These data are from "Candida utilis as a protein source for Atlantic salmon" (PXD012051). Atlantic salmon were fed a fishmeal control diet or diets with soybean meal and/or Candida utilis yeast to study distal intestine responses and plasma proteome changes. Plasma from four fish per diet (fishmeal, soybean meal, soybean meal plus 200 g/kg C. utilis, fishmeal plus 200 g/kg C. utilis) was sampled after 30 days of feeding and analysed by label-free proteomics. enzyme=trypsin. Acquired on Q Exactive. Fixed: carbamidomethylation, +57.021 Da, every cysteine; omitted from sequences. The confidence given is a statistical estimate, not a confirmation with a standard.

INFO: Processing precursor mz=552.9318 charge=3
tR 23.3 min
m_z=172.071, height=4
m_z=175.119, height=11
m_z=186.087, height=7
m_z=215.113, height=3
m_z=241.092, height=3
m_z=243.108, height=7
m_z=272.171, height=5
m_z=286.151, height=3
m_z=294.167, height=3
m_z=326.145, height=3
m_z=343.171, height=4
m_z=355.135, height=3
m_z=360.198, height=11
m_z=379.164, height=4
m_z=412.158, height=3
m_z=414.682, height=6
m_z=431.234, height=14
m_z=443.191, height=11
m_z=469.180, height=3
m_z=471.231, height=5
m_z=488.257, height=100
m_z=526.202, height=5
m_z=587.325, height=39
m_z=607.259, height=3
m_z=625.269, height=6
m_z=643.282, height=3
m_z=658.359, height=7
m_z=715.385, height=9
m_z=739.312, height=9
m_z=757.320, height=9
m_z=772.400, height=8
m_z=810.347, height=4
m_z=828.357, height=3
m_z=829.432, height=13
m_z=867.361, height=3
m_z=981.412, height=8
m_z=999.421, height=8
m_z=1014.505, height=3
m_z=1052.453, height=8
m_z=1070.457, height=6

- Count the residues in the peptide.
  Number of residues: 23.

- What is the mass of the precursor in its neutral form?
  1655.774 Da [(m/z − 1.00728) × 3].

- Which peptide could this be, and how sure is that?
  - GGGSGGGGGVGGAGGGAVGAGQR | confident

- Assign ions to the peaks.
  [(172.071, "b3"), (175.119, "y1"), (186.087, "internal-GQ"), (241.092, "b4-H2O"), (243.108, "internal-GGAG"), (286.151, "y2-NH3"), (294.167, "y6^2"), (343.171, "y3-NH3"), (355.135, "b6-H2O"), (360.198, "y3"), (412.158, "b7-H2O"), (431.234, "y4"), (469.180, "b8-H2O"), (471.231, "y5-NH3"), (488.257, "y5"), (526.202, "b9-H2O"), (587.325, "y6"), (625.269, "b10-H2O"), (643.282, "b10"), (658.359, "y7"), (715.385, "y8"), (739.312, "b12-H2O"), (757.320, "b12"), (772.400, "y9"), (810.347, "b13-H2O"), (828.357, "b13"), (829.432, "y10"), (867.361, "b14-H2O"), (981.412, "b16-H2O"), (999.421, "b16"), (1014.505, "y13"), (1052.453, "b17-H2O"), (1070.457, "b17")]

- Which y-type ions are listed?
  y1, y3, y4, y5, y6, y7, y8, y9, y10 and y13.

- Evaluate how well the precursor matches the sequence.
  Theoretical m/z = 552.9314, thus error = +0.7 ppm.